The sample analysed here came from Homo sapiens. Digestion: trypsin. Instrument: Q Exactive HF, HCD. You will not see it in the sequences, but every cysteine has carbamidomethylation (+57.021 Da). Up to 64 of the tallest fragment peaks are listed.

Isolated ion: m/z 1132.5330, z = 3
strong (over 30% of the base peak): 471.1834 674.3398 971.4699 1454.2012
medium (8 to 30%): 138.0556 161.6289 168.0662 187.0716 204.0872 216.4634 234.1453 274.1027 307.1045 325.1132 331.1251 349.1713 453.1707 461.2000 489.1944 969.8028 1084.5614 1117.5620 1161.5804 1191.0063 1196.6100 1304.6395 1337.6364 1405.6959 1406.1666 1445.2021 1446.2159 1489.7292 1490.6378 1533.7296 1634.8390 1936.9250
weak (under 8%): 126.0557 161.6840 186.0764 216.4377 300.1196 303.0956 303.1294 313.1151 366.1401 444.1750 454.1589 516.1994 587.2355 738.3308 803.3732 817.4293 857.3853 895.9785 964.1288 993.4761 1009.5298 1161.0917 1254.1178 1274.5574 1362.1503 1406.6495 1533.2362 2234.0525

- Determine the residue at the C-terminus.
  K, lysine.

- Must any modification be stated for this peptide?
  No reportable modification.

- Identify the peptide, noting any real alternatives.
  - GSGESAPSDTDASSEVERPGPGQILPAEPLDDSK [99%]

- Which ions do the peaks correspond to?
    234.15 y2+
  349.17 y3+
  674.34 y6+
  803.37 y7+
  971.47 y9+
  1084.56 y10+
  817.43 y16++
  1009.53 y19++
  1117.56 y21++
  1161.09 y22++
  1196.61 y23++
  1254.12 y24++
  1304.64 y25++
  1362.15 y26++
  1405.70 y27++
  1454.20 y28++
  1489.73 y29++
  1533.24 y30++
  331.13 b4+
  489.19 b6+
  857.39 y8-NH3+
  1445.20 y28-H2O++
  313.12 b4-H2O+
  471.18 b6-H2O+
  303.13 a4+
  461.20 a6+
  187.07 int(GE)
  274.10 int(SGE)
  300.12 int(PSD)
  587.24 int(PSDTDA)
  1533.73 y30++ iso1

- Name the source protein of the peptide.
  Tectonin beta-propeller repeat-containing protein 1 (TECPR1, Q7Z6L1), residues 405 to 438.

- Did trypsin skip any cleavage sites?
  Count: 0.

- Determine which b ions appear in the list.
  b4 and b6.